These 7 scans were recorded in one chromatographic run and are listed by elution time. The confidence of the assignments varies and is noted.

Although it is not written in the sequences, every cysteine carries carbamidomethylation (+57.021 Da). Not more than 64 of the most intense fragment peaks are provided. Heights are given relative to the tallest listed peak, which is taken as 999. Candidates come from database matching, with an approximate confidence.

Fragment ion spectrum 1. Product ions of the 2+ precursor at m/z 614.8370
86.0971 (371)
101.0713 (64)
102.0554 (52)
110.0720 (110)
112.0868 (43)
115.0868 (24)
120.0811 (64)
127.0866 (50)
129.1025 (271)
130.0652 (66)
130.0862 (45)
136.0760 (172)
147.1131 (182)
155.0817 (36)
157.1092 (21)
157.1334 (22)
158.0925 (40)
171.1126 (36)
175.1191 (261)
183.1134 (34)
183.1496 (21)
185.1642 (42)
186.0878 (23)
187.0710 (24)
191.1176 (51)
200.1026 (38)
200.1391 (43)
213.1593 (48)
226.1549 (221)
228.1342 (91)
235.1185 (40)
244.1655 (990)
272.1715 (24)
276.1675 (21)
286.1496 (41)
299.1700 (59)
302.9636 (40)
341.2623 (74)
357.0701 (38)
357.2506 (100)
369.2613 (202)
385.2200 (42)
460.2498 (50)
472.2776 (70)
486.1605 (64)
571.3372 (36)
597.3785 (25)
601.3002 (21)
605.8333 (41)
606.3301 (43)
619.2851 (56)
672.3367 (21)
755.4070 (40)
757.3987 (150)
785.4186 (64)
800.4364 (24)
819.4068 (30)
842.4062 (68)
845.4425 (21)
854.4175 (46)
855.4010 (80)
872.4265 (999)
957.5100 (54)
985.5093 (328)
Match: [-17.0265]-QRLEQYALPK
Est. probability: 30%
Fragment annotation: {"86.10": "imm(L/I)", "101.07": "imm(Q)", "102.06": "imm(E)", "112.09": "imm(R-17)", "129.10": "y1-18", "130.09": "y1-17", "136.08": "imm(Y)", "147.11": "y1", "226.15": "y2-18", "244.17": "y2", "357.25": "y3", "605.83": "precursor-18^2", "606.33": "precursor-17^2", "854.42": "b7-18", "855.40": "b7-17", "872.43": "b7", "957.51": "a8", "985.51": "b8"}

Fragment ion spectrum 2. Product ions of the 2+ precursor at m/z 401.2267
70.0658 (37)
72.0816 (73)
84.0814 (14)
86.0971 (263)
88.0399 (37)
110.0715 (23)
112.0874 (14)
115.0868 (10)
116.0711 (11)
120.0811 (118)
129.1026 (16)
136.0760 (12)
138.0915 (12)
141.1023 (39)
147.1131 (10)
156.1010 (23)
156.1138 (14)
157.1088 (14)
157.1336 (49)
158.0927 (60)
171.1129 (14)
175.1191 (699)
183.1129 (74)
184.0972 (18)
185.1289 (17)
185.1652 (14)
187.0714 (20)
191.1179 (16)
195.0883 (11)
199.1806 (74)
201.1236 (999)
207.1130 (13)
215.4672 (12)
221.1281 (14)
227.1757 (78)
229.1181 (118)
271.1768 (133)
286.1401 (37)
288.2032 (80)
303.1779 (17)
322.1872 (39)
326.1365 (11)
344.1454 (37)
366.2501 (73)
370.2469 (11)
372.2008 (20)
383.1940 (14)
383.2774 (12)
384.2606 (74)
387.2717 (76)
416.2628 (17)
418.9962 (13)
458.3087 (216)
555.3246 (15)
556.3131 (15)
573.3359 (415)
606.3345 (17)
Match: DLDAVLR
Est. probability: 75%
Fragment annotation: {"72.08": "imm(V)", "86.10": "imm(L/I)", "88.04": "a1", "112.09": "imm(R-17)", "157.11": "y1-18", "158.09": "y1-17", "171.11": "int. AV", "175.12": "y1", "187.07": "int. DA", "201.12": "a2", "229.12": "b2", "271.18": "y2-17", "286.14": "int. DAV", "288.20": "y2", "326.14": "b3-18", "344.15": "b3", "370.25": "y3-17", "387.27": "y3", "458.31": "y4", "555.32": "y5-18", "556.31": "y5-17", "573.34": "y5"}

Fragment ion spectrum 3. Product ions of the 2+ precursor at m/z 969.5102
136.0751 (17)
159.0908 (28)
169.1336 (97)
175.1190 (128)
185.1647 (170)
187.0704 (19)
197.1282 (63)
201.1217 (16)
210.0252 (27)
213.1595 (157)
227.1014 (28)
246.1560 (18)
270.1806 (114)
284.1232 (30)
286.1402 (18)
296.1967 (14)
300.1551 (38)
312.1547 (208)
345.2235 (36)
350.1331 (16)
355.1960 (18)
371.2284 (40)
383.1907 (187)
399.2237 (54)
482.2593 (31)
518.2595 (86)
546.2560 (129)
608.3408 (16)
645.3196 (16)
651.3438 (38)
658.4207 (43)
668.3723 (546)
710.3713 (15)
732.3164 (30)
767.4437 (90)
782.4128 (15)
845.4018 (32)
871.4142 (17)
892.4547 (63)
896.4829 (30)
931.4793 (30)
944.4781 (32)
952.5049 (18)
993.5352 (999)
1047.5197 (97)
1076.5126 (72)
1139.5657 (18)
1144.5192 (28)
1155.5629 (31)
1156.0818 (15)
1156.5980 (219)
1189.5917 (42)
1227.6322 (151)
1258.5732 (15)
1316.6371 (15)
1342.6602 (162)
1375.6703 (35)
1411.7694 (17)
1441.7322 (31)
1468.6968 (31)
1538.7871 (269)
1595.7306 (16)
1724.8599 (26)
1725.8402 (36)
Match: no confident match
Some peaks fit a peptide that may have been co-isolated: VLGEPVDAYPEVPPEVAR/2 at m/z 969.00, with y1 175.12, b2 213.16, y2 246.16, b3 270.18, y3 345.22, b4 399.22, y6 668.37, b7 710.37, y7 767.44, y8 896.48, b9 944.48, y9 993.54, y10 1156.60, y11 1227.63, y12 1342.66, y13 1441.73, y14 1538.79, y16 1724.86

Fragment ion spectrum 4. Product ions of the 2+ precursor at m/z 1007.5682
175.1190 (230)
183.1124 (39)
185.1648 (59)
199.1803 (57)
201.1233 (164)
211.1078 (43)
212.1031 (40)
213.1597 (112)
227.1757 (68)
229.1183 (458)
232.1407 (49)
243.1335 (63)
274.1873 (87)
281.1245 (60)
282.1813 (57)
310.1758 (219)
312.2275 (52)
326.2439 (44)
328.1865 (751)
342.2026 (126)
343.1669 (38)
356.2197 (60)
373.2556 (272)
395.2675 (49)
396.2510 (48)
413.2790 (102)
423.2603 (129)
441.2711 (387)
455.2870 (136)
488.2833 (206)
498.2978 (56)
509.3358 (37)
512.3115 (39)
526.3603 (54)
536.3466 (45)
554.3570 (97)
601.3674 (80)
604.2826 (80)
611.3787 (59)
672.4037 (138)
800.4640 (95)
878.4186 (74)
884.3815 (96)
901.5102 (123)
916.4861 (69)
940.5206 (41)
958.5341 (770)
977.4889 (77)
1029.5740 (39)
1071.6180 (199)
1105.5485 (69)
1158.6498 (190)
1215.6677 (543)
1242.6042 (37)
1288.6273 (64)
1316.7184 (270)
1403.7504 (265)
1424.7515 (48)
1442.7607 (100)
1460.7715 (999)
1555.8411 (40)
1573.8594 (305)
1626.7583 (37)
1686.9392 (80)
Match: AKKASAPSLLYGEPDLVVR
Est. probability: 45%
Close rivals: LLLRFQGVEDRGAAEALR - 5%
Another sequence also explains some of the peaks.
Fragment annotation, assuming the first: {"175.12": "y1", "183.11": "b2-17", "274.19": "y2", "373.26": "y3", "601.37": "y5", "1316.72": "b13"}

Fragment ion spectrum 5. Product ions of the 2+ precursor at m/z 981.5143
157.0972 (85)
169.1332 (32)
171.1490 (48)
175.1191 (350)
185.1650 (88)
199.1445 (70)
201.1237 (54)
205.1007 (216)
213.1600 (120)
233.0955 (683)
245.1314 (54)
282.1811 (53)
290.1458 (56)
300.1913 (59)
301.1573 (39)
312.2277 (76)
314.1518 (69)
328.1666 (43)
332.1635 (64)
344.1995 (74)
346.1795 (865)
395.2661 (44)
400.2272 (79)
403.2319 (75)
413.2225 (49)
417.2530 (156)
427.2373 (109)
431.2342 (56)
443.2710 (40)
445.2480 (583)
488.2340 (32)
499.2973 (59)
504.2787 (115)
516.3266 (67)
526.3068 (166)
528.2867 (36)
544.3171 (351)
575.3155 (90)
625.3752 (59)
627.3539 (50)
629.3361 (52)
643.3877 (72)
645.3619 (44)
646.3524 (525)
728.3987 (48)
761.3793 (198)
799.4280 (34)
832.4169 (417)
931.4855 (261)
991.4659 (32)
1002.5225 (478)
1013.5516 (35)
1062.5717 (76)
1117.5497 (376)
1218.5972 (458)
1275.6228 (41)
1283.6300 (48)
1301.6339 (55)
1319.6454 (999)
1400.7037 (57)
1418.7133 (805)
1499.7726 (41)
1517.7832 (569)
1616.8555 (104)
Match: no confident match

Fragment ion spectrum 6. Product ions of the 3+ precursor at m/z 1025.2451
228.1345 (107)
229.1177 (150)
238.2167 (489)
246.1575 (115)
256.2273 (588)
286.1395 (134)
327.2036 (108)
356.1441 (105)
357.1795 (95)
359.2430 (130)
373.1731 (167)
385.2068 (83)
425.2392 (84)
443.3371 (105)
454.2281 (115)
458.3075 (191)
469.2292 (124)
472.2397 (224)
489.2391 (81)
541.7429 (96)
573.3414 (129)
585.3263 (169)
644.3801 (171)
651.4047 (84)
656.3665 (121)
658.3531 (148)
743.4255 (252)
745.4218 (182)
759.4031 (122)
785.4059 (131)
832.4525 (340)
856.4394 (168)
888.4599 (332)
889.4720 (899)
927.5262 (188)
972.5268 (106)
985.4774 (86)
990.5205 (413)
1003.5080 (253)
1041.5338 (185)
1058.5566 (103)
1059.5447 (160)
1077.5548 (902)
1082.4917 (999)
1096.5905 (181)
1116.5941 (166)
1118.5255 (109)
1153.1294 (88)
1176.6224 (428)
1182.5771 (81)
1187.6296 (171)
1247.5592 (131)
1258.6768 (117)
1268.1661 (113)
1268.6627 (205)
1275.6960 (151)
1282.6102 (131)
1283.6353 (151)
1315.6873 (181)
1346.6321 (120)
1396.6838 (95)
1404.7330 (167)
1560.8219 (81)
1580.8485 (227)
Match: not identified

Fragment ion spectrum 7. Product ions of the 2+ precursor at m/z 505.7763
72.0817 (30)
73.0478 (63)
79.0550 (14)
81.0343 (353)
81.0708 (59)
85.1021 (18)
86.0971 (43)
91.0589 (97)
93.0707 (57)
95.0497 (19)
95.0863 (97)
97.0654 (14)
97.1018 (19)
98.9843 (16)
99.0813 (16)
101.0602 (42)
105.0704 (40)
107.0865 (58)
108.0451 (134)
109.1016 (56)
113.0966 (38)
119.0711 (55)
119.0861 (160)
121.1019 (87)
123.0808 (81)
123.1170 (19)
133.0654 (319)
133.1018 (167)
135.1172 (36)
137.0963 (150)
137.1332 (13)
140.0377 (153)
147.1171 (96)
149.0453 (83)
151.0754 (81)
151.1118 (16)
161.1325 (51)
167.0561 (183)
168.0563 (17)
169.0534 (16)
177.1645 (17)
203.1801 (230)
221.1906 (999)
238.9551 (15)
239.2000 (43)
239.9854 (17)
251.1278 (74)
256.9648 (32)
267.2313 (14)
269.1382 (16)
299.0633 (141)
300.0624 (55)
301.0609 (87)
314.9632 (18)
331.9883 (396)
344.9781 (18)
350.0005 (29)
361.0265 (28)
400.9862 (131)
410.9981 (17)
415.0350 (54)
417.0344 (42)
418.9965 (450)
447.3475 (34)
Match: unassigned

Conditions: In terms of species, the sample is from Frankia alni ACN14a. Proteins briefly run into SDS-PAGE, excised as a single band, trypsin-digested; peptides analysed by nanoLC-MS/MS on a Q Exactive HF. Conditions of this sample: strain: ACN14a. The protein sample was treated with trypsin for digestion.